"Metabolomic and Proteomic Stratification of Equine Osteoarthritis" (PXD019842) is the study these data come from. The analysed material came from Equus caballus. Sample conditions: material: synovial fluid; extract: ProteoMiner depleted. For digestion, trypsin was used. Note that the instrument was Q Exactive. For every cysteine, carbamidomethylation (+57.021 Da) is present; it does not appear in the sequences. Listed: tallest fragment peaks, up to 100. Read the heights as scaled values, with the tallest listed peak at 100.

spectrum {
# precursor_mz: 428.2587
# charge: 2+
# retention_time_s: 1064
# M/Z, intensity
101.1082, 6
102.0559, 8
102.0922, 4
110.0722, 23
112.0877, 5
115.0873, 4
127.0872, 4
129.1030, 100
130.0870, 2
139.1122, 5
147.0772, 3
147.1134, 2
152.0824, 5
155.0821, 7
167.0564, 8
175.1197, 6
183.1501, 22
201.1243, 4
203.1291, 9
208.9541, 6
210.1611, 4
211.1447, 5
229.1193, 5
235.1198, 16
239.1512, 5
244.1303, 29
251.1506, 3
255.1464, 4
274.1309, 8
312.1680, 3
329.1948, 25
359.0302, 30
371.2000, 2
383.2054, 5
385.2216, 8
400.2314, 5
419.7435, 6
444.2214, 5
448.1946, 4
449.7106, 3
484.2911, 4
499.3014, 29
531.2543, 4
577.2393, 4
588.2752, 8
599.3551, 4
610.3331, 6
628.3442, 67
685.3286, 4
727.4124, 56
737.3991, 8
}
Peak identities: {"y(5)+": 628.3442, "y(6)+": 727.4124, "y(4)+": 499.3014, "y(2)+": 244.1303, "immonium E": 102.0559, "internal EVR": 385.2216, "p-NH3++": 419.7435, "y(5)-H2O+": 610.3331, "a(1)+": 101.1082, "y(3)+": 400.2314, "y(3)-NH3+": 383.2054, "b(2)-NH3+": 211.1447, "immonium R-NH3": 112.0877, "b(2)-H2O+": 210.1611, "internal VEVR": 484.2911, "y(1)+": 147.0772}
Possible peptides: {"KVEVRPQ": "99%"}
Mods: none
Chemical formula: C37H66N12O11
Calculated mass: 854.4974 Da
Mass error: +6.4 ppm
Neutral mass: 854.503 Da
Order not fixed by the main ion series: none